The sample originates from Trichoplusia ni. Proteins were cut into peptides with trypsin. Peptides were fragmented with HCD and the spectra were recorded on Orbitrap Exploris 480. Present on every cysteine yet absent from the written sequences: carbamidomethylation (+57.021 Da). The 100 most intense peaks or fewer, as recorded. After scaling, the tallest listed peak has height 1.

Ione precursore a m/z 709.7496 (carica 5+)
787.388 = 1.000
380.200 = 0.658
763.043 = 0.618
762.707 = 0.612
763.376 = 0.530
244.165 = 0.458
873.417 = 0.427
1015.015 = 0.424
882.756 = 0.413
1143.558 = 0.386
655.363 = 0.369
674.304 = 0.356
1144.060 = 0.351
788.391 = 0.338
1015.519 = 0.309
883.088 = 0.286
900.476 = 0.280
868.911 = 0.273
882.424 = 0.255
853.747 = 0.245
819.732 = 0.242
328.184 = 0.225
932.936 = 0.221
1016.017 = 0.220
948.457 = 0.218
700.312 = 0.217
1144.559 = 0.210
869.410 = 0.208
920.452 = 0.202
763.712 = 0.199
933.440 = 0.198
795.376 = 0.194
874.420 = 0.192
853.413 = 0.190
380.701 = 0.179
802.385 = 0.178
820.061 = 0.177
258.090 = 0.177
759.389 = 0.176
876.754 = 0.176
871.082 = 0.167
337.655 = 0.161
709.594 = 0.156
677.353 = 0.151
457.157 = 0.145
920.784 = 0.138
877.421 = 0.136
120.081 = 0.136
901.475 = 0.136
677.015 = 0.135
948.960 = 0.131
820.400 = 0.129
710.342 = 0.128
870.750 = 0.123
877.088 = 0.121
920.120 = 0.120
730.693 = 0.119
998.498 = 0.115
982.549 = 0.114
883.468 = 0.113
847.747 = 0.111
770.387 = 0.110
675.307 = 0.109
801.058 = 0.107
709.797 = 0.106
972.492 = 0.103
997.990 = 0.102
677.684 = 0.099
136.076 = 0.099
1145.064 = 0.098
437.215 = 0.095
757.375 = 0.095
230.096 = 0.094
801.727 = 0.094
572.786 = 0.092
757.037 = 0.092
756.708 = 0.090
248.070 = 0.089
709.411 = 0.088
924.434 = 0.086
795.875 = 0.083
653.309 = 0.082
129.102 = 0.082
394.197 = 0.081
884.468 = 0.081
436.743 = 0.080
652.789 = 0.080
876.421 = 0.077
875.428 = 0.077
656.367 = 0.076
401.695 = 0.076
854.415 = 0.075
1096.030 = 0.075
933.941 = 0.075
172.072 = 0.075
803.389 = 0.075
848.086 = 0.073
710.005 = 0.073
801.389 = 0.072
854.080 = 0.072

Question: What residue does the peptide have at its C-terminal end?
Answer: Residue: lysine (K).

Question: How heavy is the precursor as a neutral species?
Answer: 3543.712 Da = 5 × (m/z − 1.00728).

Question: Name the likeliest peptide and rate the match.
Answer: SCVRNGIISTGNPCPICRDEYLVLDHRNTK
Est. probability: 99%
Runners-up: none found

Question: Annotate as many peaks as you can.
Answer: y1-H2O (129.10); immonium Y (136.08); int. NG (172.07); int. PC-CO (230.10); b2 (248.07); int. PC (258.09); y5 2+ (328.18); b6 2+ (337.66); b7 2+ (394.20); y5 (655.36); y5 M+1 (656.37); b6 (674.30); b6 M+1 (675.31); y16 3+ (677.02); y16 3+ M+1 (677.35); y16 3+ M+2 (677.68); a7 (759.39); y18 3+ (762.71); y18 3+ M+1 (763.04); y18 3+ M+2 (763.38); y18 3+ M+3 (763.71); y6 (770.39); b7 (787.39); b7 M+1 (788.39); y20 3+ (819.73); y20 3+ M+1 (820.06); y20 3+ M+2 (820.40); y21 3+ (853.41); y21 3+ M+1 (853.75); y21 3+ M+2 (854.08); y21 3+ M+3 (854.42); y22 3+ (882.42); y22 3+ M+1 (882.76); y22 3+ M+2 (883.09); y7 (883.47); y7 M+1 (884.47); b8 (900.48); b8 M+1 (901.48); y23 3+ (920.12); y23 3+ M+1 (920.45); y23 3+ M+2 (920.78); y8 (982.55); y16 2+ (1015.02); y16 2+ M+1 (1015.52); y16 2+ M+2 (1016.02); y18 2+ (1143.56); y18 2+ M+1 (1144.06); y18 2+ M+2 (1144.56); y18 2+ M+3 (1145.06)

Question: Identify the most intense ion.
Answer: That's b7 at m/z 787.388, in other words the first 7 residues (SCVRNGI), charge 1+.

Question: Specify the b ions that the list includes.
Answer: b2, b6, b7 and b8.